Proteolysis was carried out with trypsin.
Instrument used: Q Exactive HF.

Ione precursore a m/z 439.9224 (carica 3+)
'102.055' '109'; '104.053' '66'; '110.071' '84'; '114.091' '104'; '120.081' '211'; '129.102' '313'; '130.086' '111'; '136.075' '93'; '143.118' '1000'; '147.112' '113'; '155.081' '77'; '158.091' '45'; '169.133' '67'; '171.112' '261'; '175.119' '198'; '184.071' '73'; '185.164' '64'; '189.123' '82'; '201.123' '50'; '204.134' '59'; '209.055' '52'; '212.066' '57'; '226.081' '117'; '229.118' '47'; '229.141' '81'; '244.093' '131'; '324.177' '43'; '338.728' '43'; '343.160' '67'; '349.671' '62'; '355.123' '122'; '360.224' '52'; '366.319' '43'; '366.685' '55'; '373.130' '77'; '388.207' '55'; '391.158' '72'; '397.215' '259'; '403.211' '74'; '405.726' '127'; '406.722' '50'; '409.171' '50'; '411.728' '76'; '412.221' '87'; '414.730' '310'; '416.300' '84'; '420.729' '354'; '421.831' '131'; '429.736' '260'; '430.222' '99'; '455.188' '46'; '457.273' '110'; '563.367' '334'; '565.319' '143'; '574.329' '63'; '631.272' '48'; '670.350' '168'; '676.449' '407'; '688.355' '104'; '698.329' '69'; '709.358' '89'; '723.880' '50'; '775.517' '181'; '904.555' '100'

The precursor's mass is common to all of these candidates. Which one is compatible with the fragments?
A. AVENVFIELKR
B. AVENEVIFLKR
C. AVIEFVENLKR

B - AVENEVIFLKR. Tally of matched b and y ions: 5 for A, 9 for B and 4 for C.

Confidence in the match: near certain, 99%
Peak identities: imm E (102.055); imm F (120.081); a2 (143.118); y1-NH3 (158.091); b2 (171.112); y1 (175.119); y5++ (338.728); int(VEN) (343.160); y3 (416.300); y4 (563.367); y9-H2O++ (565.319); y9++ (574.329); y5 (676.449); y6 (775.517); y7 (904.555)